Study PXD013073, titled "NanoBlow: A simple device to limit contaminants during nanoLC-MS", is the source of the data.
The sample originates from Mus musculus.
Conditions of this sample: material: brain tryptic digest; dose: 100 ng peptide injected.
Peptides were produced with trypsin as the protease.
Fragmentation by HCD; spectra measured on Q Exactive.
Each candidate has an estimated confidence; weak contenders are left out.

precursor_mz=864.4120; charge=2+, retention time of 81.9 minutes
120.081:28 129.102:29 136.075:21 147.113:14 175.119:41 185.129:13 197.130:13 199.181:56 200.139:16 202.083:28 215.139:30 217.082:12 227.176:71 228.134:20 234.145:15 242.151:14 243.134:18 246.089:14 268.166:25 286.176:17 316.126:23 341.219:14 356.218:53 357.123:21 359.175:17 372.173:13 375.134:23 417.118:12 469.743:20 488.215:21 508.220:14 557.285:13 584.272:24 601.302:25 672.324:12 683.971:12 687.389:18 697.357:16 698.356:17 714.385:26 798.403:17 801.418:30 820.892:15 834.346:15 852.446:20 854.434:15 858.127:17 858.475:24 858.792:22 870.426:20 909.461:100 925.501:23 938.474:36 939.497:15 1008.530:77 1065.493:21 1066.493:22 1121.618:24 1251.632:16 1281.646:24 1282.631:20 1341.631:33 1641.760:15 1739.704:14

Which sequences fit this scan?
{"SNNMC[+57.0215]IVGGFTQMIR": "99%"}

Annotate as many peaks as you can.
imm. F at 120.081, y(1) at 175.119, b(2) at 202.083, b(3) at 316.126, int(FTQM) at 508.220, y(14)^2+ at 820.892, y(7) at 852.446, y(8) at 909.461, y(9) at 1008.530, y(10) at 1121.618, y(11) at 1281.646